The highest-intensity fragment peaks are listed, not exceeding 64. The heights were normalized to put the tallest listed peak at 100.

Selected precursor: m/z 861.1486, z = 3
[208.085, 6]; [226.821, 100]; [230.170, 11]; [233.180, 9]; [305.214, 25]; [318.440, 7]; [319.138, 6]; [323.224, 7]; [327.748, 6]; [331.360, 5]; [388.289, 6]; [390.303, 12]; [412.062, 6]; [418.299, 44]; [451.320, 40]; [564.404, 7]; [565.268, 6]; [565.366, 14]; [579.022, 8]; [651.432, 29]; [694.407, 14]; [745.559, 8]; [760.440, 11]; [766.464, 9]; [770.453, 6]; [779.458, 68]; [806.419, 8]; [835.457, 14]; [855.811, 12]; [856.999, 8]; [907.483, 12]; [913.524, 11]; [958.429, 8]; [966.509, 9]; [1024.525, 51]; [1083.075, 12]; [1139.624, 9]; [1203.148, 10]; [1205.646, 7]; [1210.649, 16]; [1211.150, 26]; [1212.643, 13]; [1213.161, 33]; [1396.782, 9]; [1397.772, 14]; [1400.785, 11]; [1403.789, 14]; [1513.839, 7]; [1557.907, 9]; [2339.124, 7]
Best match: [TMTpro]-LFETNDPK[TMTpro]DFDSIK[TMTpro], 99%
Mods: a TMTpro tag on the N-terminus, a TMTpro tag on K8 and a TMTpro tag on K14
Molecular formula: C99[13C]21H188N20[15N]6O35
Precursor error: -0.7 ppm
From protein: Na/Pi-cotransporter family protein (Bd2221, Q6ML05)
Protein positions: 359-372
Observed mass: 2580.424 Da
Order taken from the database: T4-D6, P7-D9
Peak annotations:
cleaved tag	305.214
a1	390.303
b1	418.299
y1	451.320
y2	564.404
b2	565.366
y3	651.432
b3	694.407
y4	766.464
y8-H2O++	770.453
y8++	779.458
int(PK[TMTpro]DFD)	907.483
y5	913.524
b6	1024.525
y8	1557.907

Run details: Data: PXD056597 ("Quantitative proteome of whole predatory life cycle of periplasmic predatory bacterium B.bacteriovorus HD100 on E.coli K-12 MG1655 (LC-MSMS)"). organism=Bdellovibrio bacteriovorus HD100. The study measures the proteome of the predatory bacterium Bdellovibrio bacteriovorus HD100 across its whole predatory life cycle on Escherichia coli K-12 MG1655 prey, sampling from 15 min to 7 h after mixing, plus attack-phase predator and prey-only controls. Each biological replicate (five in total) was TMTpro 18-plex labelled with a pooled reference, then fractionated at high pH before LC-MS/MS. Sample conditions: strain: HD100 and K-12 MG1655; material: cell pellet; genotype: wild type; medium: Ca/HEPES buffer. enzyme=trypsin. Acquisition was done on Orbitrap Fusion Lumos.